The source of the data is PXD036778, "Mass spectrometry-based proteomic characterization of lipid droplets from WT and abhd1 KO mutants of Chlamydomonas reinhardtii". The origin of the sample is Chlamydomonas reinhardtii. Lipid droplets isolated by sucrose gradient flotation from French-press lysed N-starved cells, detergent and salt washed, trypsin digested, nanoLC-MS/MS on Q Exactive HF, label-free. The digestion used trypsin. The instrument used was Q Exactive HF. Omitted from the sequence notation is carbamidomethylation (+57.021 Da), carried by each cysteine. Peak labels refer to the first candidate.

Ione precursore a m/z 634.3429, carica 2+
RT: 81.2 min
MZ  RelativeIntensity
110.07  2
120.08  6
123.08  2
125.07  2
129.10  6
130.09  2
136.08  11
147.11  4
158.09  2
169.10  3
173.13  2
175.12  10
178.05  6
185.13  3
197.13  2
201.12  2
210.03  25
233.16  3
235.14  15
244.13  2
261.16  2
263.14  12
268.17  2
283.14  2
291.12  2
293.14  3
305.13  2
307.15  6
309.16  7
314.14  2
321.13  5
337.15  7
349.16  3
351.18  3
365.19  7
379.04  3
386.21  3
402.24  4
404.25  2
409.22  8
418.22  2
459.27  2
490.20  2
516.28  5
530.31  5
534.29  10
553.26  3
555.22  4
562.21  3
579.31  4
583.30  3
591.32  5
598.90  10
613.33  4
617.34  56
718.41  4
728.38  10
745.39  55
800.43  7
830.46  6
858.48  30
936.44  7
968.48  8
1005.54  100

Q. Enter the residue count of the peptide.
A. Its length is 11 residues.

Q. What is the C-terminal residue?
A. It is arginine (R).

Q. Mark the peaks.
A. {"175.12": "y1 +R", "459.27": "y4 +VNA", "530.31": "y5 +A", "617.34": "y6 +S", "745.39": "y7 +Q", "858.48": "y8 +L", "1005.54": "y9 +F", "263.14": "b2 +YV", "158.09": "y1-NH3", "728.38": "y7-NH3", "235.14": "a2", "233.16": "int. FL-CO", "261.16": "int. FL", "120.08": "immonium F", "136.08": "immonium Y"}

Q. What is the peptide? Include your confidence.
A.
1. YVFLQSAVNAR | 0.99

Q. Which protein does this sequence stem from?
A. DUF676 domain-containing protein (CHLRE_12g499950v5, A0A2K3D3A7), residues 45 to 55.